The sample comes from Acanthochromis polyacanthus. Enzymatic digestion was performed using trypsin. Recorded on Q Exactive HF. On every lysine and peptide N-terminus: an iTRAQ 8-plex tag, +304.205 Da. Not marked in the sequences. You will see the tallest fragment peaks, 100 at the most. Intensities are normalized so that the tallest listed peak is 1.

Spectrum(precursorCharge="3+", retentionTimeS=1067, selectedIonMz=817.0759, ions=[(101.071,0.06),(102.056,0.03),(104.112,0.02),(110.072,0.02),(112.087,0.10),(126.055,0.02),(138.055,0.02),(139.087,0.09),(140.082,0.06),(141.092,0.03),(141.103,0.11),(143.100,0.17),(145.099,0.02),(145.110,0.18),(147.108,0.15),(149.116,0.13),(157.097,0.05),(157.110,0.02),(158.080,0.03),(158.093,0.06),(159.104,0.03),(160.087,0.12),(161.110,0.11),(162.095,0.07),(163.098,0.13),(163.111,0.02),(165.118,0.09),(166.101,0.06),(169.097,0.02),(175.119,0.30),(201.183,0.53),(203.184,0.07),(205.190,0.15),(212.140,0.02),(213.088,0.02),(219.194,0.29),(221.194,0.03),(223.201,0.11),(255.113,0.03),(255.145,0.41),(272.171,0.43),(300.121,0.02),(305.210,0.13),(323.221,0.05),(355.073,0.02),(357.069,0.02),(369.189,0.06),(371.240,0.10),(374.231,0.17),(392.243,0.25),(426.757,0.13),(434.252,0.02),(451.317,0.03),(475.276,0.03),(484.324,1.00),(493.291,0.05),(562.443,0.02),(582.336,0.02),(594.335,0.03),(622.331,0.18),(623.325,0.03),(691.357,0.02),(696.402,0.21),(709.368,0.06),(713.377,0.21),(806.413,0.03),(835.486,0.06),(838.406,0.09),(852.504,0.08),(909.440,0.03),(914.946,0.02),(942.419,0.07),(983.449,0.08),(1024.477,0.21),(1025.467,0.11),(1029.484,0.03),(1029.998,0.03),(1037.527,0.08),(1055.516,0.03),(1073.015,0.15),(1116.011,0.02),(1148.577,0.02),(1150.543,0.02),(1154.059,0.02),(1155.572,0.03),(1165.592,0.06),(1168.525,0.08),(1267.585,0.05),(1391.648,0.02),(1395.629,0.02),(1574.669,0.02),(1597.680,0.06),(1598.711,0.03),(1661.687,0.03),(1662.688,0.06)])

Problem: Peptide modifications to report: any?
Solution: No modifications to list.

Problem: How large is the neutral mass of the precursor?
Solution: Take the m/z, subtract 1.00728, multiply what remains by 3, and you get 2448.206 Da.

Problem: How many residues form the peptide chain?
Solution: Number of residues: 20.

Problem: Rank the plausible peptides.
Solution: STESEADSGVQSDRPDLVPR
Chance of being right: 99%

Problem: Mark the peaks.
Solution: Imm-Q 101.071, Imm-E 102.056, Imm-R-NH3 112.087, int(GV) 157.097, y1-H2O+ 157.110, y1-NH3+ 158.093, y1+ 175.119, int(PD) 213.088, y2-NH3+ 255.145, y2+ 272.171, whole tag 305.210, int(DRP) 369.189, y3+ 371.240, b1+ 392.243, y7++ 426.757, b2-H2O+ 475.276, y4+ 484.324, b2+ 493.291, a3+ 594.335, b3+ 622.331, b4-H2O+ 691.357, y6+ 696.402, b4+ 709.368, y13++ 713.377, y15++ 806.413, y7-NH3+ 835.486, b5+ 838.406, y7+ 852.504, b6+ 909.440, b16++ 983.449, b7+ 1024.477, y19++ 1029.484, y9-NH3+ 1037.527, y10-NH3+ 1165.592, b9+ 1168.525, b10+ 1267.585